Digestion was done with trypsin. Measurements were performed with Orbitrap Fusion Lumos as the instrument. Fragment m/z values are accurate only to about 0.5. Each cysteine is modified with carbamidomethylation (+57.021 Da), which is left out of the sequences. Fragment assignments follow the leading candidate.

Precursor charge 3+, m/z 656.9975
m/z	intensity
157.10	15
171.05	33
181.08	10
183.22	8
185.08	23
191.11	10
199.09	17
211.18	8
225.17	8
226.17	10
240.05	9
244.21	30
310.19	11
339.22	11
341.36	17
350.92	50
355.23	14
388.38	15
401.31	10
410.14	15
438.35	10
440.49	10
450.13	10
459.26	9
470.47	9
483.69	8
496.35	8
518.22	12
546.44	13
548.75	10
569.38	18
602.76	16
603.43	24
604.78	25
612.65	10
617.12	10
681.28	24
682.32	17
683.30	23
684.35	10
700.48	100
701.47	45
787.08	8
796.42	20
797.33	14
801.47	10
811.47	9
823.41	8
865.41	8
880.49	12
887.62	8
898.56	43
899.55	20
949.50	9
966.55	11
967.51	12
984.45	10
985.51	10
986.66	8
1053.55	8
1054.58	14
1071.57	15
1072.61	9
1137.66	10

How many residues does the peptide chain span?
20 amino acid residues.

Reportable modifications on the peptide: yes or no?
None to report.

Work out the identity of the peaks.
388.38 -> y4 | 459.26 -> y5 +A | 546.44 -> y6 +S | 603.43 -> y7 +G | 700.48 -> y8 +P | 350.92 -> y8^2 | 801.47 -> y9 +T | 401.31 -> y9^2 | 898.56 -> y10 +P | 450.13 -> y10^2 | 985.51 -> y11 +S | 683.30 -> b6 | 796.42 -> b7 +L | 1071.57 -> b10 +STS | 865.41 -> b8-18 | 966.55 -> b9-18 | 967.51 -> b9-17 | 1053.55 -> b10-18 | 684.35 -> b6 13C | 701.47 -> y8 13C | 899.55 -> y10 13C | 1072.61 -> b10 13C

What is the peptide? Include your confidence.
#1 PPSWSQLSTSPTPGSAAAAR (99%)

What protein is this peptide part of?
Serine/threonine-protein kinase tousled-like 1 (TLK1, Q9UKI8), residues 13 to 32.

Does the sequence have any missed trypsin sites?
Zero.

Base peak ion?
That's y8 at m/z 700.48, in other words the last 8 residues (PGSAAAAR), charge 1+.

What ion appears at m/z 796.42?
The signal at m/z 796.42 corresponds to b7, namely the first 7 residues (PPSWSQL), charge 1+.